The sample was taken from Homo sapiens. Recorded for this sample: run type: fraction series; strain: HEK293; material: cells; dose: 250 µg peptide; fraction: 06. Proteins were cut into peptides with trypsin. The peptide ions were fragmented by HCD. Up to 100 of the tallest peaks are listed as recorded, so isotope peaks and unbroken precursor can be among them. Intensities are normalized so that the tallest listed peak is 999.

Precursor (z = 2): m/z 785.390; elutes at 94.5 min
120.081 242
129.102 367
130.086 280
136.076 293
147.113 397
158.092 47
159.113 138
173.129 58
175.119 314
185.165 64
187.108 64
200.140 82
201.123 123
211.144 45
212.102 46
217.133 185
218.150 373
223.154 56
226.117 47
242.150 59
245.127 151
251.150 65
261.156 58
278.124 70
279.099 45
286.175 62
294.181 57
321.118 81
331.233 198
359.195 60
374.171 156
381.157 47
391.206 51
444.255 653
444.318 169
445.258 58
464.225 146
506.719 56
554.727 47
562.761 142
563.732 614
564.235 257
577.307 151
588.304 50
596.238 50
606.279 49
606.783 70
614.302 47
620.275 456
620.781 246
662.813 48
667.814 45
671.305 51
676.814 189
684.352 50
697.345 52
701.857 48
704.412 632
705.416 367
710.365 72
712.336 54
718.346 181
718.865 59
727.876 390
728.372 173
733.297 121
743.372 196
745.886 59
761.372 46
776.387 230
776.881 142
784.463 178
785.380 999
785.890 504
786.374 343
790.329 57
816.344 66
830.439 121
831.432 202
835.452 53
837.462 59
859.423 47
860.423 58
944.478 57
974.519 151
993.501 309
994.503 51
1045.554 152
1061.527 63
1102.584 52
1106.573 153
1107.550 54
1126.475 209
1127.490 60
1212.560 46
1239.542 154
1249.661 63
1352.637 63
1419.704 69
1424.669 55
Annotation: 147.113 y1 +K; 218.150 y2 +A; 331.233 y3 +L; 444.318 y4 +L; 837.462 y7 +TYE; 974.519 y8 +H; 1045.554 y9 +A; 1102.584 y10 +G; 1249.661 y11 +F; 596.238 b5; 733.297 b6 +H; 563.732 b9(2+) +TYE; 1239.542 b10 +L; 620.275 b10(2+); 1352.637 b11 +L; 676.814 b11(2+); 712.336 b12(2+) +A; 129.102 y1-H2O; 130.086 y1-NH3; 200.140 y2-H2O; 201.123 y2-NH3; 816.344 b7-H2O; 554.727 b9-H2O(2+); 667.814 b11-H2O(2+); 776.387 prec-H2O(2+); 785.380 prec(2+); 120.081 immonium F; 136.076 immonium Y; 564.235 b9(2+) isotope; 620.781 b10(2+) isotope; 776.881 prec-H2O(2+) isotope
Call: [Acetyl]-DYFGAHTYELLAK
How sure: 90%
Molecular formula: C74H104N16O22; Calculated mass: 1568.7511 Da; Matched intensity: 44%; Protein match: 6-phosphogluconate dehydrogenase, decarboxylating (PGD, P52209); Residues: 448-460; Species: Homo sapiens; Precursor neutral mass: 1568.765 Da